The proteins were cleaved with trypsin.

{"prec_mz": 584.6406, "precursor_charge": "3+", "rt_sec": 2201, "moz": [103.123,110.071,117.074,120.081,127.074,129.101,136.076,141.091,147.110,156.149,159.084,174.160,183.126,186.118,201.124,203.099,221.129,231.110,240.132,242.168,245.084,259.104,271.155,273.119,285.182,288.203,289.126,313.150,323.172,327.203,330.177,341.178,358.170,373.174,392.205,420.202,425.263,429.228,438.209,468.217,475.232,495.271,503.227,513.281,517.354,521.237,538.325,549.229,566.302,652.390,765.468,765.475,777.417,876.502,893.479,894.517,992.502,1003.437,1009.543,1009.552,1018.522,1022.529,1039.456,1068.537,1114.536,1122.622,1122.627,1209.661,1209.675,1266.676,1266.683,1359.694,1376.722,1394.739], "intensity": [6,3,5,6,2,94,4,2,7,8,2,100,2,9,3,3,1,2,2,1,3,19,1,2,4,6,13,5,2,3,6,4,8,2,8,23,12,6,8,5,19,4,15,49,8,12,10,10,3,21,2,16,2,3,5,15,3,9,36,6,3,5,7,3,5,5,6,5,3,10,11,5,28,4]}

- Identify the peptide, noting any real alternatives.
  SGNVQGSIDELNLHLR
Probability correct: 99%
Alternatives: none

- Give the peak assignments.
  immonium H 110.071 | a_3 231.110 | b_3 259.104 | internal QGS 273.119 | y_2 288.203 | a_4 330.177 | b_4 358.170 | internal GSID 373.174 | y_3 425.263 | b_5-H2O 468.217 | y_5 652.390 | y_6 765.475 | y_7-H2O 876.502 | y_7 894.517 | y_8 1009.543 | y_9 1122.627 | y_10 1209.661 | y_11 1266.683 | y_12-H2O 1376.722 | y_12 1394.739

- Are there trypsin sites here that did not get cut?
  The peptide contains none.